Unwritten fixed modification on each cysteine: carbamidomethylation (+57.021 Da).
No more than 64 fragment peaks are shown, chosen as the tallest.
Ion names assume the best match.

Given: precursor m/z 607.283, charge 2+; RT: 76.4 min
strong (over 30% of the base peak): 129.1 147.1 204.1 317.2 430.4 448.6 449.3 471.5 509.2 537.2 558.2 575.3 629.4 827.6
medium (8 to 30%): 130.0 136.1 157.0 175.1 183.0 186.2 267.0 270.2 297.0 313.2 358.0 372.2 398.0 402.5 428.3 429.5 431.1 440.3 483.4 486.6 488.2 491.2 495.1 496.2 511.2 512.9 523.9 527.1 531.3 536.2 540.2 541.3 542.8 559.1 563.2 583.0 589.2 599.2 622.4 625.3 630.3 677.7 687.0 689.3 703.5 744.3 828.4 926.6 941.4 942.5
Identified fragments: 204.1 (y2), 317.2 (y3), 430.4 (y4), 629.4 (y6), 744.3 (y7), 175.1 (b2), 129.1 (y1-H2O), 186.2 (y2-H2O), 541.3 (y5-NH3), 827.6 (y8-H3PO4), 941.4 (y9-H3PO4), 471.5 (y9-H3PO4(2+)), 157.0 (b2-H2O), 372.2 (b4-H3PO4), 147.1 (y1 or a2), 630.3 (y6 M+1)
Rank 1: SSNT[+79.9663]DAQLLGK 0.70 / SS[+79.9663]NTDAQLLGK 0.15 / S[+79.9663]SNTDAQLLGK 0.10
The doubt is over which residue is modified.
Protein: Protein ECM21 (ECM21, P38167)
Protein's organism: Saccharomyces cerevisiae

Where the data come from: Sampled organism(s): Saccharomyces cerevisiae. Proteins were cut into peptides with trypsin. Instrument = Orbitrap Fusion Lumos. MS2 resolution: low (0.5 m/z tolerance).